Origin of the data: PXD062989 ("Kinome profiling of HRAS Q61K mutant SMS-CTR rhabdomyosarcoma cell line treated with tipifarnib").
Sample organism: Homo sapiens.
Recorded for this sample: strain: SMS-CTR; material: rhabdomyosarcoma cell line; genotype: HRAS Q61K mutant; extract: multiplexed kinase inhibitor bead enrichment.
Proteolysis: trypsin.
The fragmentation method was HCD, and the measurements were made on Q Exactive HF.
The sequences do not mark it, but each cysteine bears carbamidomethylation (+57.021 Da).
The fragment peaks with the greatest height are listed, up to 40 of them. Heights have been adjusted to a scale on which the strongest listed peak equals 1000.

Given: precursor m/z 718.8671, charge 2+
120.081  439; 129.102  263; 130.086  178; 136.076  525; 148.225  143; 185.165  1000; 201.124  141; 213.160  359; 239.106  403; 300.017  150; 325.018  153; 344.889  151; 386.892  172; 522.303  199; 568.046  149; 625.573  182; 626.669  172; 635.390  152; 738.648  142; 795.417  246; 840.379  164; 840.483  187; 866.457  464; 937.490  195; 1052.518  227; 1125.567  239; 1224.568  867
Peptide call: LVGDDAACIAYIR
Posterior probability: 99%
Modifications: only the fixed ones | Molecular formula: C62H101N17O20S | Theoretical neutral mass: 1435.7129 Da | Share of listed intensity explained: 55% | Cleavages seen: 7 of 12 | Species: Homo sapiens | Neutral mass: 1435.720 Da | Specificity: one end was not made by the enzyme | Residues whose order the peaks leave open: L1-V2, G3-D4, A10-R13
Peak labels: 185.165 = a2, 1224.568 = y11, 136.076 = imm Y, 866.457 = y7, 213.160 = b2, 795.417 = y6, 1052.518 = y9, 522.303 = y4, 937.490 = y8, 635.390 = y5